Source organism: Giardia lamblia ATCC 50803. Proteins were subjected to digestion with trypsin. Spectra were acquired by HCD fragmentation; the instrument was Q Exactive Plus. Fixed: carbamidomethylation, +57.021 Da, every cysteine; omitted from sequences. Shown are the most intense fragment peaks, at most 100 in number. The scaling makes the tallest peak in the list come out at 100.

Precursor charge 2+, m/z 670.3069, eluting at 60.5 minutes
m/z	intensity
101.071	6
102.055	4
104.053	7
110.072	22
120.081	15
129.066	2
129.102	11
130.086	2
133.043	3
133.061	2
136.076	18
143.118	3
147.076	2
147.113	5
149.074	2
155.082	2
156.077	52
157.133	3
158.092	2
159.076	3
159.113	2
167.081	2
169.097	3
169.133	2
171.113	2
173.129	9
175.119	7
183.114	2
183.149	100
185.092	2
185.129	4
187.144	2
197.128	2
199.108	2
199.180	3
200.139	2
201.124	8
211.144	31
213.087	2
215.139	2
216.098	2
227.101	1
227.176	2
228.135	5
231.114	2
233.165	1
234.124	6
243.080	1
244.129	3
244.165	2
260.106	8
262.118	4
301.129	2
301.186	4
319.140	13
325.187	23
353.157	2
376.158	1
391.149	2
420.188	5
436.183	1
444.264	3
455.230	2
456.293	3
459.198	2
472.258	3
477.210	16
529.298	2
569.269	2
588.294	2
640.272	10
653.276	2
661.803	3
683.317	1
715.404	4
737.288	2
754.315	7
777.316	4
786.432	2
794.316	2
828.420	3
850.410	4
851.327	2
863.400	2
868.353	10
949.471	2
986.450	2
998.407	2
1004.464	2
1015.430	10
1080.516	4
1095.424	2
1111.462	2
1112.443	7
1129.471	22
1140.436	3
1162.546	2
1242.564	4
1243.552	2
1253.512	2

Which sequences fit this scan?
PINFNNYGTYH (confidence 99%)

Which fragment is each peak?
* 110.072 = H immonium
* 120.081 = F immonium
* 136.076 = Y immonium
* 156.077 = y1
* 159.076 = internal GT
* 183.149 = a2
* 200.139 = internal IN-CO
* 211.144 = b2
* 228.135 = internal IN
* 234.124 = internal NF-CO
* 262.118 = internal NF
* 301.129 = y2-H2O
* 319.140 = y2
* 325.187 = b3
* 420.188 = y3
* 436.183 = internal NYGT
* 455.230 = b4-NH3
* 459.198 = y4-H2O
* 472.258 = b4
* 477.210 = y4
* 569.269 = b5-NH3
* 640.272 = y5
* 683.317 = b6-NH3
* 737.288 = y6-NH3
* 754.315 = y6
* 851.327 = y7-NH3
* 863.400 = b7
* 868.353 = y7
* 998.407 = y8-NH3
* 1015.430 = y8
* 1111.462 = y9-H2O
* 1112.443 = y9-NH3
* 1129.471 = y9
* 1242.564 = y10

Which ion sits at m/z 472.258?
At m/z 472.258: b4, corresponding to the first 4 residues (PINF), charge 1+.

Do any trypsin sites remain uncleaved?
There are none.